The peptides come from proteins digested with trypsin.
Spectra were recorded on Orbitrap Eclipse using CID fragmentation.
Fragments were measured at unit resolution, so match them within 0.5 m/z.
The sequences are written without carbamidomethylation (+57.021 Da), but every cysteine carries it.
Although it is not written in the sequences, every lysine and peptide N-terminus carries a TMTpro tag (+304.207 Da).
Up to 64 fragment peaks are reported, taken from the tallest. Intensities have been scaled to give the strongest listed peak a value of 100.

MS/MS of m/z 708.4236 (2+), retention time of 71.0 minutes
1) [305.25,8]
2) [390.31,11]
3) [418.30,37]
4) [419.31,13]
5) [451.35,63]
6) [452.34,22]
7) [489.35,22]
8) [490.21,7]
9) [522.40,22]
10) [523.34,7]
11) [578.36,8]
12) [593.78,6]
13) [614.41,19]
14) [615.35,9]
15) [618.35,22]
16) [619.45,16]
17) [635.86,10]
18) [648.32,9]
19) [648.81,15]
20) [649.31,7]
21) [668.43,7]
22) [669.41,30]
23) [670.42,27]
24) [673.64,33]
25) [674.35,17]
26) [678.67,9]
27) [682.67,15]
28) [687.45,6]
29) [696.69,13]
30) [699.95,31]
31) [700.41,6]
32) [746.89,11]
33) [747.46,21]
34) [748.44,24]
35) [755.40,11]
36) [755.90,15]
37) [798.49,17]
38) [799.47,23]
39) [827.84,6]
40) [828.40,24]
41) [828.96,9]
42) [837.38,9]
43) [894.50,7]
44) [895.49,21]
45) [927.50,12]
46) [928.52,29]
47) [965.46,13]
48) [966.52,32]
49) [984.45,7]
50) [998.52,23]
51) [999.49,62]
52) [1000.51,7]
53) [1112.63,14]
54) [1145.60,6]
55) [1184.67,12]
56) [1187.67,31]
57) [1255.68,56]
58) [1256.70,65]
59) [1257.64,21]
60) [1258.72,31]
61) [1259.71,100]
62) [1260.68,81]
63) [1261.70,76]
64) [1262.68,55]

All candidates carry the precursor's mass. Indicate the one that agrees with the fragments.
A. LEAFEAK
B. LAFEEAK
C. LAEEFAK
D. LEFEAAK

Option C: LAEEFAK.

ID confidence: 0.99
Ion assignments: 451.35 (y1), 418.30 (b1), 669.41 (y3), 998.52 (y6), 489.35 (b2), 452.34 (y1 13C), 522.40 (y2), 618.35 (b3), 747.46 (b4), 798.49 (y4), 965.46 (b6), 419.31 (b1 13C), 927.50 (y5), 390.31 (a1), 490.21 (b2 13C), 523.34 (y2 13C), 894.50 (b5)